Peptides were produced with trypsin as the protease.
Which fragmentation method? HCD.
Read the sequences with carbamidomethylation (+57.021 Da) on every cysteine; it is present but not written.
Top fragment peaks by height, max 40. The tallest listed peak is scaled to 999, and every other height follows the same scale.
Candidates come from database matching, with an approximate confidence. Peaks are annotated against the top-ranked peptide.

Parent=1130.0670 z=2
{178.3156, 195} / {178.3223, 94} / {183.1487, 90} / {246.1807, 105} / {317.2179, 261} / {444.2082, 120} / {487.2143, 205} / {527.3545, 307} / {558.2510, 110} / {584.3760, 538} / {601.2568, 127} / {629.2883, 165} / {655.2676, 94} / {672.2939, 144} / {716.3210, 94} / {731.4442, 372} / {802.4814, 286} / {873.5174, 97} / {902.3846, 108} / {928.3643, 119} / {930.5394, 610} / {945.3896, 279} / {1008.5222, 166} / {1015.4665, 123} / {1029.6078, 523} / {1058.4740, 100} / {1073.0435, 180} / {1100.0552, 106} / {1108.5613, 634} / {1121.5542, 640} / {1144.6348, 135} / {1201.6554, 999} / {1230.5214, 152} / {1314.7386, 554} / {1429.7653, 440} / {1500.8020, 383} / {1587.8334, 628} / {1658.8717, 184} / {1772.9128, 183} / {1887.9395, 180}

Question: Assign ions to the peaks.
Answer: 246.1807 y2, 317.2179 y3, 487.2143 b4, 527.3545 y5, 558.2510 b11++, 584.3760 y6, 601.2568 b5, 655.2676 b6-NH3, 672.2939 b6, 731.4442 y7, 802.4814 y8, 873.5174 y9, 928.3643 b9-NH3, 930.5394 y10, 945.3896 b9, 1008.5222 y21++, 1029.6078 y11, 1058.4740 b10, 1073.0435 y22++, 1121.5542 precursor-NH3++, 1144.6348 y12, 1201.6554 y13, 1230.5214 b12, 1314.7386 y14, 1429.7653 y15, 1500.8020 y16, 1587.8334 y17, 1658.8717 y18, 1772.9128 y19, 1887.9395 y20

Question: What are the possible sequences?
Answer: {"[Carbamyl]-AEKDNASADIGDVGAAFGPIAVK": "fairly high"}

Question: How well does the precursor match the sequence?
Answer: The error is +0.7 ppm, given a calculated m/z of 1130.0662.

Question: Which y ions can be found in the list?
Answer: y2, y3, y5, y6, y7, y8, y9, y10, y11, y12, y13, y14, y15, y16, y17, y18, y19, y20, y21 and y22.